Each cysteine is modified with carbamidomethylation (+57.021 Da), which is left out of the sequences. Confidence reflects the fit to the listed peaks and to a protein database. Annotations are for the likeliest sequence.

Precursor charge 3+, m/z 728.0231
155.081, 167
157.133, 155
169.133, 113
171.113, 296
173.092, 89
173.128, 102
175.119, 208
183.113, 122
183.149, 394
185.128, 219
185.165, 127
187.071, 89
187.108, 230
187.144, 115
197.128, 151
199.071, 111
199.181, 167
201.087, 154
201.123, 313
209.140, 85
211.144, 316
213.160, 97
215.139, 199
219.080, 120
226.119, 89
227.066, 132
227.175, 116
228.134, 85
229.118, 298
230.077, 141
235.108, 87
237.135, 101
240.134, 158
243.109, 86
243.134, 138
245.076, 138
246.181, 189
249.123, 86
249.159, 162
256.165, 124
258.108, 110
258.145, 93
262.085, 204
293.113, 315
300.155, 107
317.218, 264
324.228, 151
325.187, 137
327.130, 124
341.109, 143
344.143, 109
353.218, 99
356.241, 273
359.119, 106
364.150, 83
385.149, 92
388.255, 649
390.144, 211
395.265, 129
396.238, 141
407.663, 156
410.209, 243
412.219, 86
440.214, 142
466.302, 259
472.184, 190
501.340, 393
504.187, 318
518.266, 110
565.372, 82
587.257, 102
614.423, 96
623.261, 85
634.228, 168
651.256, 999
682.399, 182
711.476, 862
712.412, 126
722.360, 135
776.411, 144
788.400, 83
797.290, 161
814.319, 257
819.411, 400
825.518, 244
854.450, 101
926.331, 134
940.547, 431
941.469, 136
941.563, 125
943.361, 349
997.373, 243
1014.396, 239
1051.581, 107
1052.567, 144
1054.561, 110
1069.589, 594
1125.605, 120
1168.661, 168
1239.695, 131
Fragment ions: {"y2": 246.181, "y3": 317.218, "y4": 388.255, "y5": 501.340, "y6": 614.423, "y7": 711.476, "y7^2": 356.241, "y8": 825.518, "y9": 940.547, "y10": 1069.589, "y11": 1168.661, "y12": 1239.695, "b2": 262.085, "b3": 390.144, "b4": 504.187, "b5": 651.256, "b6": 814.319, "b7": 943.361, "b8": 1014.396, "y10-18": 1051.581, "y10-17": 1052.567, "b5-64": 587.257, "b5-17": 634.228, "b6-17": 797.290, "b7-17": 926.331, "b8-17": 997.373, "a5": 623.261, "internal-IA-28": 157.133, "internal-AV": 171.113, "internal-EA-28": 173.092, "internal-PI-28": 183.149, "internal-IA": 185.128, "internal-II-28": 199.181, "internal-EA": 201.087, "internal-VE-28": 201.123, "internal-PI": 211.144, "internal-ED-18": 227.066, "internal-II": 227.175, "internal-VE": 229.118, "internal-DN": 230.077, "internal-NQ": 243.109, "internal-ED": 245.076, "internal-IAA": 256.165, "internal-YE": 293.113, "internal-EAV": 300.155, "internal-PII": 324.228, "internal-NPI": 325.187, "internal-DNP": 327.130, "internal-EDN-18": 341.109, "internal-VED": 344.143, "internal-EDN": 359.119, "internal-YEA": 364.150, "internal-PIIA": 395.265, "internal-DNPI": 440.214, "internal-PIIAA": 466.302, "internal-PIIAAV": 565.372}
Putative peptide: M(+15.99)NQNFYEAVEDNPIIAAVK
Assignment confidence: 0.99
Close rivals: none in contention
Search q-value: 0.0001; Protein: Glycerol uptake operon antiterminator regulatory protein (glpP, C7GAT0); Position in protein: 1-19; Neutral mass: 2181.047 Da; Residues the ladder does not order: M1-N2, V18-K19

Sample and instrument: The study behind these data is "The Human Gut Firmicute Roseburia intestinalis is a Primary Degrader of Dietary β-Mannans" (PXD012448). Biological source: Roseburia intestinalis L1-82. Conditions of this sample: strain: L1-82; genome: PRJNA30005; medium: YCFA with 0.5% glucose; time: mid-exponential phase. Proteolysis: trypsin. Acquisition: HCD on Q Exactive.